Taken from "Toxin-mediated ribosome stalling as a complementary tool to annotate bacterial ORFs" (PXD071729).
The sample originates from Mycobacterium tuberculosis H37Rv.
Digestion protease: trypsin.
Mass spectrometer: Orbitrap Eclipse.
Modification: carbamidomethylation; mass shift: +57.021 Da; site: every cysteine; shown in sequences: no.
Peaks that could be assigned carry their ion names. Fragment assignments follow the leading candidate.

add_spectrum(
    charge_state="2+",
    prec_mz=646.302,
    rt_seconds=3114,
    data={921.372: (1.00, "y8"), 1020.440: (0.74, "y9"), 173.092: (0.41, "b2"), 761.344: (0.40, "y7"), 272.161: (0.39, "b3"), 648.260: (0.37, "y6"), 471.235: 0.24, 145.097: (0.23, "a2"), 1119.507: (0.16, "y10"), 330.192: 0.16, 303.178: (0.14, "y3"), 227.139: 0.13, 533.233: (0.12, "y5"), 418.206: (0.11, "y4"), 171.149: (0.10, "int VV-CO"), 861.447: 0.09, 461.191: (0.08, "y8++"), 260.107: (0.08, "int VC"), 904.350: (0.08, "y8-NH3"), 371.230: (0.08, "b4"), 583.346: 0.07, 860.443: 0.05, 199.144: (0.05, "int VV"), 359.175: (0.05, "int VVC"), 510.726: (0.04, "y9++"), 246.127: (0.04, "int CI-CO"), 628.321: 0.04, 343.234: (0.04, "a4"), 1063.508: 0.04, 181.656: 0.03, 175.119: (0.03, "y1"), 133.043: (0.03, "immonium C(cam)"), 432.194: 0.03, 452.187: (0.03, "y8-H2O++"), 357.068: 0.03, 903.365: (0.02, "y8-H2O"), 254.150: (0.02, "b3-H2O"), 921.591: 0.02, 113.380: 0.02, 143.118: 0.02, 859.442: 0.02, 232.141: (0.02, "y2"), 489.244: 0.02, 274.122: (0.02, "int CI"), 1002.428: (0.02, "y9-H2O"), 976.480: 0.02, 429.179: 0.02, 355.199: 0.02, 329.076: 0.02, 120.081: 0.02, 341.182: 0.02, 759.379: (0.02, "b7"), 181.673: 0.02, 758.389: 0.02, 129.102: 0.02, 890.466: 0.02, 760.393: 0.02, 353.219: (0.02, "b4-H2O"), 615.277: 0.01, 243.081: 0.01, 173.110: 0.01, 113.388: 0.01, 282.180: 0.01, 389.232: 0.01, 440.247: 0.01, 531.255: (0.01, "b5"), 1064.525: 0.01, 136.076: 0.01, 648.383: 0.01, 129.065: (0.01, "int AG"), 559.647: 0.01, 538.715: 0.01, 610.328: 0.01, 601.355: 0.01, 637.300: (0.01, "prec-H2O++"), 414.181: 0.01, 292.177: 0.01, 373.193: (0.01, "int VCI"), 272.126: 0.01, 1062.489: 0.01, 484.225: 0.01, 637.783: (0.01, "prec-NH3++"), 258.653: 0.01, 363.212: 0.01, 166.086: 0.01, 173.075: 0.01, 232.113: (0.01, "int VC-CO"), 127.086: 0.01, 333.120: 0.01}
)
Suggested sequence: TAVVCIDDDAGR
Posterior probability: 0.99
Modifications: only the fixed ones
Molecular formula: C51H86N16O21S
Calculated monoisotopic mass: 1290.5874 Da
Share of listed intensity explained: 77%
Bond coverage: 10 of 11
From protein: UDP-N-acetylmuramoyl-L-alanyl-D-glutamate--2,6-diaminopimelate ligase (murE, P9WJL3)
Species: Mycobacterium tuberculosis